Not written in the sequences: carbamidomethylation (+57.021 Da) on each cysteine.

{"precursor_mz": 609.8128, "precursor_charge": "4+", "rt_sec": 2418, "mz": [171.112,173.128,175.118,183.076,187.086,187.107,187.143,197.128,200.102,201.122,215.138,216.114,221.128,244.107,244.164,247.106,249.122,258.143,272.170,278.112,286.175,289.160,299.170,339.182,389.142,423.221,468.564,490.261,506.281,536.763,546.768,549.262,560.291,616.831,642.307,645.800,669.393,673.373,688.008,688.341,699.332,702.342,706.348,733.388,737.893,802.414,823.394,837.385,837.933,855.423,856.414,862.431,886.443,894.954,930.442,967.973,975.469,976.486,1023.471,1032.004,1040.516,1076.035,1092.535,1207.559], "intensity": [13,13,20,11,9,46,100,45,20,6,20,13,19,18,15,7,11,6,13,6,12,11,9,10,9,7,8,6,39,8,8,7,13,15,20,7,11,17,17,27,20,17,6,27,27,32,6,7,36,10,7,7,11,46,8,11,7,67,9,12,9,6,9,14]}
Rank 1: SVVAQYNAEELLSKREEVSER (0.99)
Modified residues: none; Calculated mass: 2435.2292 Da; Error: -2.9 ppm; Cleavages seen: 13 of 20; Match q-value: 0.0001; Protein: Prohibitin (PTTT1_LOCUS23297, A0A8J9S9C4); Position in protein: 130-150; Species: Phaeodactylum tricornutum; Observed mass: 2435.222 Da; Residues whose order the peaks leave open: S1-V2, S13-E17, V18-E20
What each peak is: 175.118 is y1, 187.107 is b2, 286.175 is b3, 299.170 is VAQ internal, 490.261 is y4, 560.291 is y9^2, 616.831 is y10^2, 673.373 is y11^2, 737.893 is y12^2, 802.414 is y13^2, 837.933 is y14^2, 894.954 is y15^2, 967.973 is y16-17^2, 976.486 is y16^2, 1032.004 is y17-17^2, 1040.516 is y17^2, 1076.035 is y18^2

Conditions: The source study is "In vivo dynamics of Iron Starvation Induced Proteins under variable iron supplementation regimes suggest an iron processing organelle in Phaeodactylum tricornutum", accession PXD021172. Sample: Phaeodactylum tricornutum. Sample conditions: material: cells. Digestion: trypsin. These spectra were measured on Q Exactive Plus.